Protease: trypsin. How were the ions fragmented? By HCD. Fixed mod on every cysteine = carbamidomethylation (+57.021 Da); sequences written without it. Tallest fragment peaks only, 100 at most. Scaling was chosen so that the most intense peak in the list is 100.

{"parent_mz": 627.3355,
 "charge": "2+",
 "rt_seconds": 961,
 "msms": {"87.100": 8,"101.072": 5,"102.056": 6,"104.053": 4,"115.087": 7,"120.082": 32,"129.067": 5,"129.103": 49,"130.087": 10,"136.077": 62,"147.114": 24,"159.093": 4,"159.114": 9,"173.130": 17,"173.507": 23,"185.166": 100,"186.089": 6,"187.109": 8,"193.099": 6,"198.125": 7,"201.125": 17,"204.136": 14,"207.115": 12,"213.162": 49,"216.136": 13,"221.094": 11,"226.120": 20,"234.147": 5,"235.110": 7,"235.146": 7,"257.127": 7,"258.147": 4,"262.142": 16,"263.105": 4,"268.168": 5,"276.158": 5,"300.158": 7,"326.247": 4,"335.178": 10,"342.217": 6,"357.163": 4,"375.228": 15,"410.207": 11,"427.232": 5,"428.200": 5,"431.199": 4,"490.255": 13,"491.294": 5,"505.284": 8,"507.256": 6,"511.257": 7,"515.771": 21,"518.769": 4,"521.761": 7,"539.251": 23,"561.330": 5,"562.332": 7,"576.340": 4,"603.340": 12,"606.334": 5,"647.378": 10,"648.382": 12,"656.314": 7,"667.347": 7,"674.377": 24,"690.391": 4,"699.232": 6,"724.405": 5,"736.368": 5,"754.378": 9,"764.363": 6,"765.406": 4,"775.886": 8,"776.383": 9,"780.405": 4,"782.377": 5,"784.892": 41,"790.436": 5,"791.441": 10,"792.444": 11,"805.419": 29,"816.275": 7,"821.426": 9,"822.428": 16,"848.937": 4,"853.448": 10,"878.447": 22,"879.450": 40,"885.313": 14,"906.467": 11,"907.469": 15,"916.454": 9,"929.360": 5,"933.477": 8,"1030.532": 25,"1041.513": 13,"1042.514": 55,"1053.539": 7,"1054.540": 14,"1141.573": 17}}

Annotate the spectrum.
147.11 (y1); 204.14 (y2); 335.18 (y3); 505.28 (y5); 606.33 (y6); 821.43 (y9); 878.45 (y10); 1041.51 (y11); 213.16 (b2); 129.10 (y1-H2O); 130.09 (y1-NH3); 187.11 (y2-NH3); 185.17 (a2); 104.05 (immonium M); 136.08 (immonium Y)

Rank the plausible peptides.
LVYGGGTTGLMGK (very strong, 99%)

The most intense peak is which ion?
The peak at m/z 185.166 is the ion a2, which here means the first 2 residues (LV), charge 1+, minus CO.